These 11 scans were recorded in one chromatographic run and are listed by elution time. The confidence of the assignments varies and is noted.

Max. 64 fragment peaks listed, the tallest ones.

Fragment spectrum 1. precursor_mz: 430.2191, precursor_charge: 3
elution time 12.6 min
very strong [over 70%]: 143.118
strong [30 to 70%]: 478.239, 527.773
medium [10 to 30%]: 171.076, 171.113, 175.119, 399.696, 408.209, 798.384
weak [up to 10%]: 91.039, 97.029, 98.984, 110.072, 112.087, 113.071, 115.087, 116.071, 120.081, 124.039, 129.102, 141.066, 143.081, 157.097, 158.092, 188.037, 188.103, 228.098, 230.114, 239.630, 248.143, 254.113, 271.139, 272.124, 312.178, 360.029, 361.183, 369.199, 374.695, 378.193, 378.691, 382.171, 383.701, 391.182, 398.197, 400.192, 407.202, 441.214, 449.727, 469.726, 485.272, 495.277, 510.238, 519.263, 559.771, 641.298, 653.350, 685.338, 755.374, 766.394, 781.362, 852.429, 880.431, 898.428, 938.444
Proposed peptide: GIVGM(ox)P(ox)GQRGER
Posterior probability: 40%
Other contenders: none of these [60%]
Interpreted peaks: 112.087: Imm-R-NH3, 129.102: int(VG-CO), 143.081: int(P(ox)G-CO), 143.118: a2, 157.097: int(VG), 158.092: y1-NH3, 171.076: int(P(ox)G), 171.113: b2, 175.119: y1, 361.183: y3, 399.696: y7-NH3²⁺, 408.209: y7²⁺, 478.239: y9-CH4SO²⁺, 510.238: y9²⁺, 527.773: y10-CH4SO²⁺, 559.771: y10²⁺, 641.298: int(P(ox)GQRGE), 685.338: y6-NH3, 798.384: y7-NH3

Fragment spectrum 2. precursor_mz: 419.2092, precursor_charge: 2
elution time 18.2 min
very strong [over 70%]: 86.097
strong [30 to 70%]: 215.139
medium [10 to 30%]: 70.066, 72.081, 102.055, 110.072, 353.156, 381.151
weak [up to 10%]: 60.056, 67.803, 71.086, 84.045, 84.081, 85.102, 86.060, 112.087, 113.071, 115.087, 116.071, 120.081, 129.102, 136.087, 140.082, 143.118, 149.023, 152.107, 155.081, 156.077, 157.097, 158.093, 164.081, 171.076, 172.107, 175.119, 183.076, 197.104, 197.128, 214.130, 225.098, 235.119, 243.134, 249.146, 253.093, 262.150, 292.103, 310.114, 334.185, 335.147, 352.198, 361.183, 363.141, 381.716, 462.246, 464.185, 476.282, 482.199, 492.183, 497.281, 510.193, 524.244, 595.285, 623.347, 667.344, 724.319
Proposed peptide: LEAGDHPV
Posterior probability: 98%
Formula: C36H56N10O13 | Protein: SPARC (Sparc, P16975) | Location: 204-211
Interpreted peaks: 70.066: Imm-P, 72.081: Imm-V, 84.045: Imm-E-H2O, 86.097: Imm-L/I, 102.055: Imm-E, 110.072: Imm-H, 197.128: y2-H2O, 215.139: y2, 225.098: int(DH-CO), 235.119: int(HP), 243.134: b2, 253.093: int(DH), 310.114: int(GDH), 334.185: y3-H2O, 352.198: y3, 381.151: int(AGDH), 524.244: y5, 595.285: y6, 724.319: y7

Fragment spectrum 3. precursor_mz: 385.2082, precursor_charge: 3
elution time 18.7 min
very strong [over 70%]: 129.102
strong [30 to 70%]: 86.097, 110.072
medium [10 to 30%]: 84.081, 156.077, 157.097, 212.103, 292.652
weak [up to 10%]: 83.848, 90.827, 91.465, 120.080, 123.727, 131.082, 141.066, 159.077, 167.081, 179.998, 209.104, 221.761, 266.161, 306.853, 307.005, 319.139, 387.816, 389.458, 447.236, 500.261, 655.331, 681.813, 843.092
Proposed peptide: GVASALAHKYH
Posterior probability: 99%
Formula: C52H80N16O14
Interpreted peaks: 84.081: Imm-K-NH3, 86.097: Imm-L/I, 110.072: Imm-H, 129.102: a2, 131.082: int(AS-CO), 141.066: int(AS-H2O), 156.077: y1, 157.097: b2, 159.077: int(AS), 209.104: int(AH), 266.161: int(HK), 292.652: y4²⁺, 319.139: y2, 447.236: y3, 500.261: int(AHKY), 655.331: y5

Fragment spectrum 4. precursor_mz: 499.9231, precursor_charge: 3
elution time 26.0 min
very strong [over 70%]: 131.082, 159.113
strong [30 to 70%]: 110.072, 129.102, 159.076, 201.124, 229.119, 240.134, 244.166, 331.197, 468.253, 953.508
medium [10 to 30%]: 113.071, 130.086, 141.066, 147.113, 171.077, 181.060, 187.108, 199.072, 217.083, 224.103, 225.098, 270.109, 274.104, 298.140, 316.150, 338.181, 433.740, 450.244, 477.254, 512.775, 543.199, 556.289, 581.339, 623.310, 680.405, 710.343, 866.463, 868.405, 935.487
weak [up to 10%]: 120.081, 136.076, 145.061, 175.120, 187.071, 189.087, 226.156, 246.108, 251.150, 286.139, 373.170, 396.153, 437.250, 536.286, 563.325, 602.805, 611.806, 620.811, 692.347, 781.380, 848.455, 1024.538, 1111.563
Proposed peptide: ASVESASGEVLHSPK
Posterior probability: 99%
Formula: C63H104N18O24 | Protein: Alpha-2-HS-glycoprotein (Ahsg, P24090) | Location: 312-326
Interpreted peaks: 110.072: Imm-H, 129.102: y1-H2O, 130.086: y1-NH3, 131.082: a2, 141.066: b2-H2O, 145.061: int(SG), 147.113: y1, 159.076: b2, 159.113: int(SV-CO), 187.071: int(GE), 187.108: int(SV), 189.087: int(ES-CO), 199.072: int(ES-H2O), 201.124: int(VE-CO), 217.083: int(ES), 225.098: int(HS), 226.156: y2-H2O, 229.119: int(VE), 240.134: b3-H2O, 244.166: y2, 246.108: int(SAS), 251.150: int(LH), 274.104: int(SGE), 286.139: int(GEV), 298.140: int(SVE-H2O), 316.150: int(SVE), 331.197: y3, 338.181: int(LHS), 373.170: int(SGEV), 433.740: y8²⁺, 437.250: int(VLHS), 450.244: y4-H2O, 468.253: y4, 477.254: y9²⁺, 512.775: y10²⁺, 556.289: y11²⁺, 563.325: y5-H2O, 581.339: y5, 611.806: y12-H2O²⁺, 620.811: y12²⁺, 680.405: y6, 848.455: y8-H2O, 866.463: y8, 935.487: y9-H2O, 953.508: y9, 1024.538: y10, 1111.563: y11

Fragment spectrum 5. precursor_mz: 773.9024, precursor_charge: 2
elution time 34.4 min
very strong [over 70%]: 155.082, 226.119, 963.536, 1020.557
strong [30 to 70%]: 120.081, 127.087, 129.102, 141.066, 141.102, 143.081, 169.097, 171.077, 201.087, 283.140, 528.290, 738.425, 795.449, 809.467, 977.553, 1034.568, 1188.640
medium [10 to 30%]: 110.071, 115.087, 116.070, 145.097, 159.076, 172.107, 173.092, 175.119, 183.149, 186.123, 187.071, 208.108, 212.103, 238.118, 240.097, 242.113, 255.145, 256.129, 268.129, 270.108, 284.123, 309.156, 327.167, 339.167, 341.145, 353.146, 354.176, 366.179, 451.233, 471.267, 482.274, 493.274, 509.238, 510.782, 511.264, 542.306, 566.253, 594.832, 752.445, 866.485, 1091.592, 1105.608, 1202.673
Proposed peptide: GE(me)TGPAGPAGPIGPAGAR
Posterior probability: 80%
Other contenders: none of these [20%]
Interpreted peaks: 173.092: a2, 175.119: y1, 201.087: b2, 226.119: int(GPA), 238.118: int(TGP-H2O), 256.129: int(TGP), 283.140: int(GPAG), 284.123: b3-H2O, 327.167: int(TGPA), 341.145: b4-H2O, 451.233: int(PAGPAG), 471.267: y5, 482.274: y11²⁺, 493.274: int(PAGPIG), 509.238: b6-H2O, 510.782: y12²⁺, 511.264: y6-NH3, 528.290: y6, 566.253: b7-H2O, 594.832: y14²⁺, 738.425: y8, 795.449: y9, 866.485: y10, 963.536: y11, 1020.557: y12, 1091.592: y13, 1188.640: y14

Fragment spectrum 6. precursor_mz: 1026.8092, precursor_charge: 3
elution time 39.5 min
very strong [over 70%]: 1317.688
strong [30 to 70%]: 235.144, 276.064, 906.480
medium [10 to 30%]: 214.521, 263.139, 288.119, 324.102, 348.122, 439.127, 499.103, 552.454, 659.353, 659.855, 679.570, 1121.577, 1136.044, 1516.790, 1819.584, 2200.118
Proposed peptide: VYC(cam)DFSTGETC(cam)IQAQPVNTPAKNAYSR isolated at M+1
Posterior probability: 60%
Other contenders: none of these [40%]
Interpreted peaks: 235.144: a2, 263.139: b2, 276.064: int(C(cam)D), 288.119: int(TGE), 324.102: int(YC(cam)), 439.127: int(YC(cam)D), 659.353: y12²⁺, 659.855: y12²⁺ M+1, 906.480: y8, 1121.577: y10, 1317.688: y12, 1516.790: y14

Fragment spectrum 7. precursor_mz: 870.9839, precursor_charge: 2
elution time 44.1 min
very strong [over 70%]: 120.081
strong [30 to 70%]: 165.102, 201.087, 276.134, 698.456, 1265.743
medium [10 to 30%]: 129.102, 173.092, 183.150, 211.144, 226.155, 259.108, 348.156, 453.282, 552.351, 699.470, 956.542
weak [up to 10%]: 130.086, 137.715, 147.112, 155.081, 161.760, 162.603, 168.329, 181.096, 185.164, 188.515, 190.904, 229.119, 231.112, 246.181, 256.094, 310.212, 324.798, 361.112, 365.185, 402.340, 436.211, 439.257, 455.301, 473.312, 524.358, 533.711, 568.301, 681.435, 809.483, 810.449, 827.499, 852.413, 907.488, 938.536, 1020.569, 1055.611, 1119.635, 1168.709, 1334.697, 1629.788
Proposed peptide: AEFQPLVEEPKNLVK
Posterior probability: 99%
Formula: C80H129N19O24 | Protein: Albumin (Alb, P02770) | Location: 399-413
Interpreted peaks: 120.081: Imm-F, 129.102: y1-H2O, 130.086: y1-NH3, 147.112: y1, 173.092: a2, 183.150: int(PL-CO), 201.087: b2, 211.144: int(PL), 226.155: int(PK), 229.119: int(VE), 246.181: y2, 276.134: int(FQ), 310.212: int(PLV), 348.156: b3, 439.257: int(PLVE), 453.282: int(PKNL), 455.301: y4-H2O, 473.312: y4, 552.351: int(PKNLV), 568.301: int(PLVEE), 681.435: y6-NH3, 698.456: y6, 809.483: y7-H2O, 827.499: y7, 938.536: y8-H2O, 956.542: y8, 1055.611: y9, 1265.743: y11

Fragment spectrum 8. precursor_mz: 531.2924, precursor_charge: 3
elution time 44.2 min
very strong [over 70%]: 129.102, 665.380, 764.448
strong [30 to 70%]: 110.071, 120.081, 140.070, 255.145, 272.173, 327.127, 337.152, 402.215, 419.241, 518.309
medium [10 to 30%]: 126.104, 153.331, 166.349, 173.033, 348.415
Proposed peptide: QTDLNQKVFVFPR
Posterior probability: 90%
Formula: C73H114N20O20
Interpreted peaks: 120.081: Imm-F, 255.145: y2-NH3, 272.173: y2, 327.127: b3-H2O, 402.215: y3-NH3, 419.241: y3, 518.309: y4, 665.380: y5, 764.448: y6

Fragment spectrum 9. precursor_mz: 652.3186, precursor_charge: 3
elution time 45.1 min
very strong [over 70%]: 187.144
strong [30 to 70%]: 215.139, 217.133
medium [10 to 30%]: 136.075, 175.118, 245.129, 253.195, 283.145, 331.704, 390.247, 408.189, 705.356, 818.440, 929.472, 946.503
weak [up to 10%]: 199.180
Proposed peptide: TLEEPFYEQLEADKSR
Posterior probability: 90%
Formula: C86H131N21O31 | Protein: Thrombospondin-2 (Thbs2, D4A2G6) | Location: 174-189
Interpreted peaks: 136.075: Imm-Y, 175.118: y1, 187.144: a2, 215.139: b2, 245.129: y2-NH3, 390.247: y3, 705.356: y6, 818.440: y7, 929.472: y8-NH3, 946.503: y8

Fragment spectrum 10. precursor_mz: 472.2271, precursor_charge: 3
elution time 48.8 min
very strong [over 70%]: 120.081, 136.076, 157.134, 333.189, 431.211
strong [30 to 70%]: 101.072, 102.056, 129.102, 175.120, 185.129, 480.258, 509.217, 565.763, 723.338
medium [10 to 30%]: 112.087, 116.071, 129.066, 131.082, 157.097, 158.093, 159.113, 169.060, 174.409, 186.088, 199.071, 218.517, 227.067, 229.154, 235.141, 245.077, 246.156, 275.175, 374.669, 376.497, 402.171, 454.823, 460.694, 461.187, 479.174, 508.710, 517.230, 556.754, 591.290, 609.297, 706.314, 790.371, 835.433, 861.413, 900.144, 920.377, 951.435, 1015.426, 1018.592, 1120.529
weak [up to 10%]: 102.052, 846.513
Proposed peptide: AIEDYVNEFSAR isolated at M+1
Posterior probability: 99%
Formula: C62H92N16O22 | Protein: Complement component C9 (C9, Q62930) | Location: 506-517
Interpreted peaks: 102.056: Imm-E, 112.087: Imm-R-NH3, 120.081: Imm-F, 136.076: Imm-Y, 157.134: a2, 158.093: y1-NH3, 175.120: y1, 185.129: b2, 227.067: int(ED-H2O), 245.077: int(ED), 246.156: y2, 333.189: y3, 480.258: y4, 591.290: y5-H2O, 609.297: y5, 706.314: y6-NH3, 723.338: y6

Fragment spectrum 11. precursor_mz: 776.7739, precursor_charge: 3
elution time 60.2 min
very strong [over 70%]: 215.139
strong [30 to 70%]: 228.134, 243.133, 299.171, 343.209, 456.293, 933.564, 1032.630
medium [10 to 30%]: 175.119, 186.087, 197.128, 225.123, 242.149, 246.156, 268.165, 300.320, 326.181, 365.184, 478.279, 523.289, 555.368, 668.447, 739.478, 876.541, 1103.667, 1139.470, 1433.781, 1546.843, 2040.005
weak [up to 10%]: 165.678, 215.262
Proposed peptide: ELINALQIN(deam)NTAVGHALVLPAR
Posterior probability: 50%
Other contenders: ELINALQINN(deam)TAVGHALVLPAR [35%]; none of these [15%]
Interpreted peaks (top candidate): 175.119: y1, 186.087: int(NA), 215.139: a2, 225.123: b2-H2O, 228.134: int(IN), 242.149: int(LQ), 243.133: b2, 246.156: y2, 299.171: int(INA), 326.181: y3-NH3, 343.209: y3, 456.293: y4, 523.289: b5-H2O, 555.368: y5, 668.447: y6, 739.478: y7, 876.541: y8, 933.564: y9, 1032.630: y10, 1103.667: y11, 1433.781: y14

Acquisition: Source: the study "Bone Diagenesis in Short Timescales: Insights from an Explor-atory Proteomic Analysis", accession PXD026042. Biological source: Rattus rattus. Exploratory bottom-up proteomics of rat limb bones to see how post-mortem conditions affect bone protein decay over short forensic timescales. Whole carcasses and excised fleshed limbs were exposed on a plastic surface, and defleshed bones were buried in soil. Samples were retrieved at intervals over 28 weeks, with 0-week controls. Digested with trypsin. Run on Q Exactive HF.